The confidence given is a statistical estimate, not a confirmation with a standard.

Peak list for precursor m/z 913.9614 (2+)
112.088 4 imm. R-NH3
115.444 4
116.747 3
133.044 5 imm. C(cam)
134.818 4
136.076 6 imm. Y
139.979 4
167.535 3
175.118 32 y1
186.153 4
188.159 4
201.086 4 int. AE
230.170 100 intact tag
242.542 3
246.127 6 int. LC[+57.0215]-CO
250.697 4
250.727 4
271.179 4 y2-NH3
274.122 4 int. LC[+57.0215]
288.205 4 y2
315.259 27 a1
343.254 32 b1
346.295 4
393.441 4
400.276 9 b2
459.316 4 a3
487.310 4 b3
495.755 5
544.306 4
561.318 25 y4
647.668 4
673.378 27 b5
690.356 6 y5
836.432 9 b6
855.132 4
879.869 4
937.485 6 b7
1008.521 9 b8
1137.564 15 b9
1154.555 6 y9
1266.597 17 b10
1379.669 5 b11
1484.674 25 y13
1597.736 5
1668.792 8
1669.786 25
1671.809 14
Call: [+229.1629]-LGSGEYTAEELC[+57.0215]IR (almost certain, 99%)
PTMs: a TMT 6/10/11-plex tag on the N-terminus and carbamidomethylation on C12; Elemental formula: C75[13C]4H128N19[15N]O27S; Calculated mass: 1825.9083 Da; Mass error: -0.0 ppm; From protein: Tyrosine-protein kinase JAK1 (JAK1, P23458); Location: 50-63; Organism: Homo sapiens

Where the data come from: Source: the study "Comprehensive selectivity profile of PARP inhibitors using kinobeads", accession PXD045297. Species of origin: Homo sapiens. Conditions of this sample: material: lysate mix of HEK293, K-562, HepG2 cells and placenta; method: kinobeads pull-down, TMT labelled. Proteins were cut into peptides with trypsin.